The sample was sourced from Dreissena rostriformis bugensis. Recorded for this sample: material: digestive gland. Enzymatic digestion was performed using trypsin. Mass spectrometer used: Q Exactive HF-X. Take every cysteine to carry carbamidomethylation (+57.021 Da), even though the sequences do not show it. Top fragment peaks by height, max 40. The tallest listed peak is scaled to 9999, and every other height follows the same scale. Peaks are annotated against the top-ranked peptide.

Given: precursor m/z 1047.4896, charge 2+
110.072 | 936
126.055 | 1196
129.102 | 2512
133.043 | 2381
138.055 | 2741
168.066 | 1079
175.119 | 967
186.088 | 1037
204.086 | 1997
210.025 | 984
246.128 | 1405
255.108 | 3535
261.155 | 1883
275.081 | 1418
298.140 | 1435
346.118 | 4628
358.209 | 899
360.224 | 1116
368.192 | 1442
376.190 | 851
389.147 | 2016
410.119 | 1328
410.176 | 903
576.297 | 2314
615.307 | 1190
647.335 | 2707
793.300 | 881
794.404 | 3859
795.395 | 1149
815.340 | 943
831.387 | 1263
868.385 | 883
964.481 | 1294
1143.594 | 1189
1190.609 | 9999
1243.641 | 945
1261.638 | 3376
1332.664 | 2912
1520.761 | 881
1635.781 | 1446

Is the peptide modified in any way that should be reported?
No modification to report.

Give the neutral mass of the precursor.
The calculation (m/z − 1.00728) × 2 returns 2092.965 Da.

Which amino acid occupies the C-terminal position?
Lysine [K].

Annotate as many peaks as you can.
y2+ +NK (261.155) | y3+ +V (360.224) | y5+ +SE (576.297) | y6+ +A (647.335) | y7+ +F (794.404) | y11+ (1190.609) | y12+ +A (1261.638) | y13+ +A (1332.664) | y15+ +ST (1520.761) | y16+ +D (1635.781) | b2+ +AN (186.088) | b3+ +C (346.118) | y1-H2O+ (129.102) | y12-H2O+ (1243.641) | b8-H2O+ (815.340) | int. NC (275.081) | int. APE (298.140) | int. CID (389.147) | imm C(cam) (133.043)

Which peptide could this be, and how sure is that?
ANCIDSTAAPEAVFASEVNK, very high, 99%

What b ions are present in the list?
b2 and b3.

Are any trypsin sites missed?
Missed sites: 0.

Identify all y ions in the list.
y2, y3, y5, y6, y7, y11, y12, y13, y15 and y16.